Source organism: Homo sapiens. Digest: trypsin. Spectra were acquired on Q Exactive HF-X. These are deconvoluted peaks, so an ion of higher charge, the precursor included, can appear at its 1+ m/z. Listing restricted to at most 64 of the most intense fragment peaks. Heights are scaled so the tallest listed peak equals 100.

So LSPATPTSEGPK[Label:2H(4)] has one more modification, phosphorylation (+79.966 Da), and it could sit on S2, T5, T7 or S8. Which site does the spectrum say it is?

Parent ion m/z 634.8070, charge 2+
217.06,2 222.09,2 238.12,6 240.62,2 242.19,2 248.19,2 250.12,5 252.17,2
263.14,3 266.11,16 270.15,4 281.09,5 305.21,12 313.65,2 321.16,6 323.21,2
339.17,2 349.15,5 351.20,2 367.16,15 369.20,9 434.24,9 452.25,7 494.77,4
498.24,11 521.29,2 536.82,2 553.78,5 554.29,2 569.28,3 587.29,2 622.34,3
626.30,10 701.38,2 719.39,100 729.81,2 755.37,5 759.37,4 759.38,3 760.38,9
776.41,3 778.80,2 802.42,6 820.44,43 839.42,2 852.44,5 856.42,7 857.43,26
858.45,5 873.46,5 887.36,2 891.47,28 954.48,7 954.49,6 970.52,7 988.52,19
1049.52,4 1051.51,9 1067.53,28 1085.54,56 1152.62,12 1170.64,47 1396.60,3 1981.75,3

Supporting ion data: y8 at 820.44, y9 at 891.47 and y10 at 988.52. Fit: S2, not T5. The site that agrees with y7 at 719.39, y8 at 820.44 and y9 at 891.47 is S2 and not T7. What is seen for y7 at 719.39, y8 at 820.44 and y9 at 891.47 fits S2 and does not fit S8. The modification is assigned to S2: LS[Phospho]PATPTSEGPK[Label:2H(4)].

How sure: 0.99
Assignments: 248.19 y2 | 305.21 y3 | 521.29 y5 | 622.34 y6 | 719.39 y7 | 820.44 y8 | 891.47 y9 | 988.52 y10 | 494.77 y10^2 | 281.09 b2 | 701.38 y7-H2O | 802.42 y8-H2O | 873.46 y9-H2O | 970.52 y10-H2O | 351.20 b4-H3PO4 | 452.25 b5-H3PO4 | 626.30 precursor-NH3^2 | 270.15 PAT internal